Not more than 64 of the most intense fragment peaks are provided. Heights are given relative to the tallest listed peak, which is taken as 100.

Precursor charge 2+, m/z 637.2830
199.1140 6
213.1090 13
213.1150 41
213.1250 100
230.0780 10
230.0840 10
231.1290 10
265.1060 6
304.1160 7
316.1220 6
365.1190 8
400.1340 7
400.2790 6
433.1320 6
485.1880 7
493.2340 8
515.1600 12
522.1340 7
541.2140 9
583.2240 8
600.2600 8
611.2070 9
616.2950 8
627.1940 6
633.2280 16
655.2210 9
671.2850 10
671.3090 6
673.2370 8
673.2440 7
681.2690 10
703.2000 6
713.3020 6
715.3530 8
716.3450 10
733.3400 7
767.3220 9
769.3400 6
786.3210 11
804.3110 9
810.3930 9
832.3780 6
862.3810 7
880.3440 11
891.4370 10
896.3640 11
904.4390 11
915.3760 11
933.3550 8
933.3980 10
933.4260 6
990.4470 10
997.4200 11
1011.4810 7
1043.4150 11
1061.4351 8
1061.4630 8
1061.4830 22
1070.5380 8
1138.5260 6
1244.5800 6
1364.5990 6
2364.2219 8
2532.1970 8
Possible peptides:
1. DNSESSAIEQPP (high, 90%)
PTMs: none | Chemical formula: C51H80N14O24 | Calculated mass: 1272.5470 Da | Intensity explained: 30% | Backbone bonds with an ion: 4 of 11 | Protein: NEDD4 family-interacting protein 2 (NDFIP2, Q9NV92) | Protein positions: 113-124 | Protein's organism: Homo sapiens | Observed mass: 1272.551 Da | Order not fixed by the main ion series: D1-N2, S3-I8
Peak labels: 213.13 (y_2+ +PP), 230.08 (b_2+ +DN), 804.31 (b_8+), 933.40 (b_9+ +E), 1061.44 (b_10+ +Q), 810.39 (y_8-H2O+), 515.16 (b_5-H2O+), 673.24 (b_7-H2O+), 786.32 (b_8-H2O+), 915.38 (b_9-H2O+), 1043.42 (b_10-H2O+), 304.12 (int. SES)

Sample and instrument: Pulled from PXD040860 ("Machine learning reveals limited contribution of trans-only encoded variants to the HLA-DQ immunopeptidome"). The specimen is from Homo sapiens. Sample details: run type: fraction series; strain: IHW09031; material: HLA-homozygous B lymphoblastoid cells; medium: RPMI with 15% fetal bovine serum and sodium pyruvate; extract: HLA-DQ-bound peptides (SPVL3 antibody affinity eluate); fraction: RP-HPLC fraction 16. The peptides under study were measured in the absence of a protease digestion step. Acquisition was done on TripleTOF 5600.